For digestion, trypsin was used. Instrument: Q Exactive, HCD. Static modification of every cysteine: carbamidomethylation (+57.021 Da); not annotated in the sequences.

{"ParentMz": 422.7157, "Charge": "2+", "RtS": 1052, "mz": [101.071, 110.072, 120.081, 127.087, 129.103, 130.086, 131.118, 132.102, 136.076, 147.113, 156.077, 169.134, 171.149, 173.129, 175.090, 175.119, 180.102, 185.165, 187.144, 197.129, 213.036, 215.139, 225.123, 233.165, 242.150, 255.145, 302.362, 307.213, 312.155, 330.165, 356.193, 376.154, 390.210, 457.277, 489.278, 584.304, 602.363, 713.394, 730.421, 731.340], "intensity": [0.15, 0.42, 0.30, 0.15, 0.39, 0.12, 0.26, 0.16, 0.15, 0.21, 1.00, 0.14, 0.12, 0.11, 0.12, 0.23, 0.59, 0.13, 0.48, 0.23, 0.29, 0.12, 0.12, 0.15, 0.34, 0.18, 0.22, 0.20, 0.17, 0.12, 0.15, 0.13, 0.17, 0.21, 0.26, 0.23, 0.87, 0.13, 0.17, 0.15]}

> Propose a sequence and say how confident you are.
#1 LM[+15.9949]DITVH (99%)

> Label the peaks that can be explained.
Imm-H 110.072, y1 156.077, b2-CH4SO 197.129, y2 255.145, b3-CH4SO 312.155, int. DIT 330.165, y3 356.193, b3 376.154, y5 584.304, y6 731.340

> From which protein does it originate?
Zinc metalloprotease (rseP, A0AAN5PJN1), residues 305 to 311.

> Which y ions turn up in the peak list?
y1, y2, y3, y5 and y6.

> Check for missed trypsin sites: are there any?
None were missed.

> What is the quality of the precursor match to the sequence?
Compared with the calculated m/z (422.7153), the error amounts to +1.0 ppm.